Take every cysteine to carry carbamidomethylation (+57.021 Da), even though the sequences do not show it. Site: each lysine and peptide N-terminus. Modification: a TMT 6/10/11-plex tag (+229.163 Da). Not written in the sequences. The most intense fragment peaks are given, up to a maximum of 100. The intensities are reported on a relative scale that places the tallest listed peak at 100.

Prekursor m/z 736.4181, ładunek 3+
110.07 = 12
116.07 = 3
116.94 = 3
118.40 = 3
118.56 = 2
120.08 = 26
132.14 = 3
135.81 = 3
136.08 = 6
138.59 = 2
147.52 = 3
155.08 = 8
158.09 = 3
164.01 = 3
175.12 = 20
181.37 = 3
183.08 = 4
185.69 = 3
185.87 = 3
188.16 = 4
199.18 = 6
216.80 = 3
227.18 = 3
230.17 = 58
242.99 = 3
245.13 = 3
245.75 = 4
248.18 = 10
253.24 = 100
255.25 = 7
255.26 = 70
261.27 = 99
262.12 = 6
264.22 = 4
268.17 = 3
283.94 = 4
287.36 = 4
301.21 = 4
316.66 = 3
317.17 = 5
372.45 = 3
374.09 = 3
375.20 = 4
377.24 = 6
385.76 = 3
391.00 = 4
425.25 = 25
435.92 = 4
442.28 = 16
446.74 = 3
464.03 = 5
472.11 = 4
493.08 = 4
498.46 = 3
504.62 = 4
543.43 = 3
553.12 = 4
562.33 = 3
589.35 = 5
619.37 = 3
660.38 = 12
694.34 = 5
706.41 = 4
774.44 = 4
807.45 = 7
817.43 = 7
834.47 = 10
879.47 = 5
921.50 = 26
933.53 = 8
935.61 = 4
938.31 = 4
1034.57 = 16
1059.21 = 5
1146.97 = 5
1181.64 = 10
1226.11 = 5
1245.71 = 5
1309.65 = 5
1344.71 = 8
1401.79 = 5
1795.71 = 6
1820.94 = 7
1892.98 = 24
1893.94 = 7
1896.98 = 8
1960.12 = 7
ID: FKEYFLNFAFPGIR (near certain)
Mods: only the fixed ones | Share of listed intensity explained: 30% | Protein match: Uncharacterized protein (MGAL_10B039392, A0A8B6ENM9) | Location: 419-432 | Organism: Mytilus galloprovincialis | Neutral mass: 2206.232 Da
Annotated peaks: 175.12 -> y1 +R | 442.28 -> y4 +PGI | 589.35 -> y5 +F | 660.38 -> y6 +A | 807.45 -> y7 +F | 921.50 -> y8 +N | 1034.57 -> y9 +L | 1181.64 -> y10 +F | 1344.71 -> y11 +Y | 377.24 -> b1 +F | 774.44 -> b8²⁺ | 158.09 -> y1-NH3 | 425.25 -> y4-NH3 | 268.17 -> internal PGI | 375.20 -> internal FLN | 120.08 -> F immonium | 136.08 -> Y immonium | 230.17 -> whole tag

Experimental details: Sample origin: Mytilus galloprovincialis. Recorded for this sample: run type: fraction series; material: gills; mixed conditions: control, solvent control (acetone) and TDCPP 10 µg/L at 7 and 28 days; extract: high pH reversed-phase peptide fraction; fraction: fraction 8. Protease used: trypsin. MS used: LTQ Orbitrap Elite.